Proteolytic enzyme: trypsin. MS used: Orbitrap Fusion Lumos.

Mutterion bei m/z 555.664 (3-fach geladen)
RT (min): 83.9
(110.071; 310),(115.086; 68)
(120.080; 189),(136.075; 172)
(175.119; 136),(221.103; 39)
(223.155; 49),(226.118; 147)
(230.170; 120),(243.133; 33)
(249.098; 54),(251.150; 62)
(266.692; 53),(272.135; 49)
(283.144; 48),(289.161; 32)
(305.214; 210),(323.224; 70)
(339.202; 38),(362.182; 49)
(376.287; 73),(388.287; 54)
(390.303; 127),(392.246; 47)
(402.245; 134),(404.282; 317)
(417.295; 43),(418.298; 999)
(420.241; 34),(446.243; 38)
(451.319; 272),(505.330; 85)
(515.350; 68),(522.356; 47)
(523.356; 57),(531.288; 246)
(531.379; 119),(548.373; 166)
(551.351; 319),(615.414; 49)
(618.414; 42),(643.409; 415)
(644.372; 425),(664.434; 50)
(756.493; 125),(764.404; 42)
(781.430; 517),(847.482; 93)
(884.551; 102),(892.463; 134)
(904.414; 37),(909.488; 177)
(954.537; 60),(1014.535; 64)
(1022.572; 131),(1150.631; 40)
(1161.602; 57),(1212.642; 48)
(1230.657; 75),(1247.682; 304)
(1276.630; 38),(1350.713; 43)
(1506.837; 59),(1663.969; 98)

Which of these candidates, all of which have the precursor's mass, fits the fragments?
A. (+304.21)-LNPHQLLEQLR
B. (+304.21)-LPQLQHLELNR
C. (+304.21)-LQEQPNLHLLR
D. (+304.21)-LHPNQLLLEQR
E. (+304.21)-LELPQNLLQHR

Candidate B.

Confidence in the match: 0.99
Labelled peaks: 110.071: imm(H), 175.119: y1+, 223.155: internal HL-CO, 226.118: internal PQ, 243.133: internal LE, 251.150: internal HL, 272.135: y2-NH3+, 289.161: y2+, 305.214: whole tag, 339.202: internal PQL, 390.303: a1+, 402.245: y3+, 418.298: b1+, 446.243: y7-H2O++, 515.350: b2+, 531.288: y4+, 615.414: a3+, 643.409: b3+, 644.372: y5+, 756.493: b4+, 764.404: y6-NH3+, 781.430: y6+, 884.551: b5+, 892.463: y7-NH3+, 909.488: y7+, 1022.572: y8+, 1150.631: y9+, 1230.657: y10-NH3+, 1247.682: y10+